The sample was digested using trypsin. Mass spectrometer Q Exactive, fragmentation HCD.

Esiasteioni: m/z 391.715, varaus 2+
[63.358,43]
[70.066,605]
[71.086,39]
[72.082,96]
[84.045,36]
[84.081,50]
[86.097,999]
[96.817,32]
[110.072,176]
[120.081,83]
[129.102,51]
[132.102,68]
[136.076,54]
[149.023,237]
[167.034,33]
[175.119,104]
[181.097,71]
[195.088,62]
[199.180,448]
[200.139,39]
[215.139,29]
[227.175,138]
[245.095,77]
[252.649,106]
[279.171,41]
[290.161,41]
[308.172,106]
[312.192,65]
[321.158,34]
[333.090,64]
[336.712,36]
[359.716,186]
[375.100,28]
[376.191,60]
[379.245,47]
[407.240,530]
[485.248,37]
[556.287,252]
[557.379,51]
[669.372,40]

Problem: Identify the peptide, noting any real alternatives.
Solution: HGLVPM(ox)L [0.95]

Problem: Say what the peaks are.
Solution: 70.066 imm(P) | 72.082 imm(V) | 86.097 imm(L/I) | 110.072 imm(H) | 132.102 y(1) | 195.088 b(2) | 215.139 y(2)-CH4SO | 245.095 internal PM(ox) | 252.649 b(5)^2+ | 290.161 b(3)-H2O | 308.172 b(3) | 312.192 y(3)-CH4SO | 359.716 p-CH4SO^2+ | 376.191 y(3) | 379.245 a(4) | 407.240 b(4)

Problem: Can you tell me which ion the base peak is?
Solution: At m/z 86.097 the ion is imm(L/I), which denotes the immonium ion of leucine or isoleucine.

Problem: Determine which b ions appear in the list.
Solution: b2, b3, b4 and b5.

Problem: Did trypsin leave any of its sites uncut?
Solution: There are none.

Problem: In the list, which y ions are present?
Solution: y1 and y3.